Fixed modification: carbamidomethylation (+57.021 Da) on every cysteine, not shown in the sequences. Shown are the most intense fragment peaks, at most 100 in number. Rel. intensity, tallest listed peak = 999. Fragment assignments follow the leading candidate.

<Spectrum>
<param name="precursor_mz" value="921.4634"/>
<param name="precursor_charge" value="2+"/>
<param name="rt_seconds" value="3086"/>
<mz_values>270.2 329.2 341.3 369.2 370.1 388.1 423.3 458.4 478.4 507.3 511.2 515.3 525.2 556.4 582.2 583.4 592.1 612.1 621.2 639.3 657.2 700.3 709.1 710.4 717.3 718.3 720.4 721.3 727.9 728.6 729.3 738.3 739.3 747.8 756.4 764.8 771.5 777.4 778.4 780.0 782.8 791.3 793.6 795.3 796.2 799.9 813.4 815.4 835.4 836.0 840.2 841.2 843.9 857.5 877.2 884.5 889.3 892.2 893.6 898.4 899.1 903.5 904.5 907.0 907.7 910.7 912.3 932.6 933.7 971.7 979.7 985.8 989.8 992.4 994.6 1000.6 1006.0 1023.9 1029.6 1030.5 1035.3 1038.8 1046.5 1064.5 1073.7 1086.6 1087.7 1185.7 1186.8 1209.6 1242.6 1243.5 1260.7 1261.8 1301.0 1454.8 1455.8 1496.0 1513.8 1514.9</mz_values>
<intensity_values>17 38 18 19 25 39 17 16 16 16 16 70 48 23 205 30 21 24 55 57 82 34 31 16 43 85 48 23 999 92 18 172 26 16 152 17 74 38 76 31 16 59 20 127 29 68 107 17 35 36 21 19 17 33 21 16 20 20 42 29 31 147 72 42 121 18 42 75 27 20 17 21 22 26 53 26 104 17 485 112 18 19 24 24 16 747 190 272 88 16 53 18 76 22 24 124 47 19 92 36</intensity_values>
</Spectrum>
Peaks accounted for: 329.2 [y3], 582.2 [y6], 778.4 [y8], 835.4 [y9], 932.6 [y10], 1029.6 [y11], 1086.6 [y12], 1185.7 [y13], 1454.8 [y16], 727.9 [y16++], 771.5 [y17++], 857.5 [y19++], 388.1 [b5], 657.2 [b8], 756.4 [b9], 813.4 [b10], 1064.5 [b13], 1260.7 [b15], 1513.8 [b18], 370.1 [b5-H2O], 639.3 [b8-H2O], 738.3 [b9-H2O], 795.3 [b10-H2O], 1046.5 [b13-H2O], 1242.6 [b15-H2O], 583.4 [y6 13C], 796.2 [b10-H2O 13C], 933.7 [y10 13C], 1030.5 [y11 13C], 1087.7 [y12 13C], 1186.8 [y13 13C], 1243.5 [b15-H2O 13C], 1261.8 [b15 13C], 1455.8 [y16 13C], 1514.9 [b18 13C]
Top hit: GADGSPGDVGPPGPVGPVGPR (very high)
Chemical formula: C79H124N24O27; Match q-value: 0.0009; Source protein: Collagen-like protein (GIV20, Q5GAJ6); Protein positions: 215-235; Species: Grouper iridovirus; Neutral mass: 1840.912 Da; Stretches of unproven order: G1-A2, D3-G4, P6-D8, P14-V15, G16-V18, G19-R21

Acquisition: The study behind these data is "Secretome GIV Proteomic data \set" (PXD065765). Material from Grouper iridovirus was analysed. Sample details: strain: grouper kidney (GK) cell line; material: culture supernatant (secretome); treatment: Grouper iridovirus infection; dose: MOI 0.1; time: 24 hours post infection; extract: 0.1 µm filtered, 3 kDa concentrated supernatant proteins. The enzyme used for digestion was trypsin. Run on LTQ Orbitrap Velos, fragmented with CID. Fragments were measured at unit resolution, so match them within 0.5 m/z.